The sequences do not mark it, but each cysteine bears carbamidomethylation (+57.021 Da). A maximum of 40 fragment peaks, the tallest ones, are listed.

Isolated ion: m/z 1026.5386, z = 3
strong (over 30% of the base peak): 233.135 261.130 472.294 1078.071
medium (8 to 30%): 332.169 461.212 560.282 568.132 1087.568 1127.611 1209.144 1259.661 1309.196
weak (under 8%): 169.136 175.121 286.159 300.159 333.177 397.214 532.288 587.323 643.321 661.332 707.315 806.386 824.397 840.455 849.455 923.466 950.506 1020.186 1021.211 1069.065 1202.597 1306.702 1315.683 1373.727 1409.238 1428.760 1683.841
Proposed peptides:
1. M(ox)IAEVTYVPTGEDKVILDHTYVDPSLR (confident, 99%)
Elemental formula: C137H217N33O45S
Precursor mass error: +16.6 ppm
Share of listed intensity explained: 88%
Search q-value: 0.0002
From protein: N-acetyltransferase (CKN69_00025, A0A2R7ZX64)
Position in protein: 19-45
Annotated peaks: 175.121 y(1) | 233.135 a(2) | 261.130 b(2) | 300.159 internal AEV | 332.169 b(3) | 397.214 b(4)-CH4SO | 461.212 b(4) | 472.294 y(4) | 532.288 a(5) | 560.282 b(5) | 587.323 y(5) | 643.321 b(6)-H2O | 661.332 b(6) | 806.386 b(7)-H2O | 824.397 b(7) | 849.455 y(7) | 923.466 b(8) | 950.506 y(8) | 1069.065 y(19)-H2O²⁺ | 1078.071 y(19)²⁺ | 1087.568 y(9) | 1127.611 y(20)²⁺ | 1202.597 y(10) | 1209.144 y(21)²⁺ | 1259.661 y(22)²⁺ | 1309.196 y(23)²⁺ | 1315.683 y(11) | 1373.727 y(24)²⁺ | 1409.238 y(25)²⁺ | 1428.760 y(12)

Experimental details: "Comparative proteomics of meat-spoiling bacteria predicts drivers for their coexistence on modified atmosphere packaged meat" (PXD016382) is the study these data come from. Recorded for this sample: material: bacterial cells; medium: meat simulation medium; time: exponential growth phase. The protease used was trypsin. MS instrument: Q Exactive HF-X | fragmentation: HCD.